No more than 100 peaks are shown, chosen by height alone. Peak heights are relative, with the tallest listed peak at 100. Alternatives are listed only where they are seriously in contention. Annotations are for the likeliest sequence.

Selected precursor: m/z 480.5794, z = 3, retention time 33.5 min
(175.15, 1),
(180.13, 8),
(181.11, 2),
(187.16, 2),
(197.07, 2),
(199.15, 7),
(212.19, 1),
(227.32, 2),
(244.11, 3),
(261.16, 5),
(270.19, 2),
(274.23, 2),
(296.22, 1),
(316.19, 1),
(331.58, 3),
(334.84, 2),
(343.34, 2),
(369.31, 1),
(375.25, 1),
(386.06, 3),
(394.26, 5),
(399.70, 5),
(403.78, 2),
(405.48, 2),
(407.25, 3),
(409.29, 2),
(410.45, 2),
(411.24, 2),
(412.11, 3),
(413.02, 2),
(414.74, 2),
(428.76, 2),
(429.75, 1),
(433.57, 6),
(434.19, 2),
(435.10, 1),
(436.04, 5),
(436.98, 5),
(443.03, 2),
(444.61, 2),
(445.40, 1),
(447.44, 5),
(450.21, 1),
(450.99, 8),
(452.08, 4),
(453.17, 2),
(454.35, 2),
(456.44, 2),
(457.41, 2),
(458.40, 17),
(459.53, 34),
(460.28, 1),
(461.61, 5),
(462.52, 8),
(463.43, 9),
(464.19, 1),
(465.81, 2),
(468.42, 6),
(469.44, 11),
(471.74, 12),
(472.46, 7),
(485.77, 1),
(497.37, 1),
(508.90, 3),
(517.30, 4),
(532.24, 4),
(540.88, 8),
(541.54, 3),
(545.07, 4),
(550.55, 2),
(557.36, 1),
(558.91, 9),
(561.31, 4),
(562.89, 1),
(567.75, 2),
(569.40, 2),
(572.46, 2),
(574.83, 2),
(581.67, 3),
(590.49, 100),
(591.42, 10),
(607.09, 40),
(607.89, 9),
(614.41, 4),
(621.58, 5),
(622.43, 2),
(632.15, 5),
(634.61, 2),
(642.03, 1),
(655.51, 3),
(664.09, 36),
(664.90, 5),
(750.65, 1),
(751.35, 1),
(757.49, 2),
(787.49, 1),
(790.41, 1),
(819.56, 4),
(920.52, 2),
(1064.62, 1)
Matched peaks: b2 = 261.16, y3 = 407.25, b8-H2O 2+ = 450.99, b8 2+ = 459.53, b9 2+ = 517.30, y9 2+ = 540.88, y10 2+ = 590.49, y11 2+ = 664.09
Proposed peptide: IM(+15.99)VSRSEVDM(+15.99)LK
Assignment confidence: near certain, 99%
Formula: C59H106N16O21S2
Theoretical neutral mass: 1438.7160 Da
Precursor error: +0.3 ppm
Matched intensity: 36%
Bond coverage: 5 of 11
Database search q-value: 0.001
Residues whose order the peaks leave open: S4-V8, M10-K12

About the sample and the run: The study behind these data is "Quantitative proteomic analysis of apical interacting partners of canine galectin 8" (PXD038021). Biological source: Canis lupus familiaris. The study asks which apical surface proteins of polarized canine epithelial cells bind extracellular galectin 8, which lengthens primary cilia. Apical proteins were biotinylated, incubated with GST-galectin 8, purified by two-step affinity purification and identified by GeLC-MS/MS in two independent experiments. Recorded for this sample: treatment: GST-galectin 8 pull-down; extract: apical biotinylation and two-step affinity purification. Protein cleavage by trypsin. Fragmentation was carried out by CID, with LTQ Orbitrap Elite as the instrument. Fragments were measured at unit resolution, so match them within 0.5 m/z.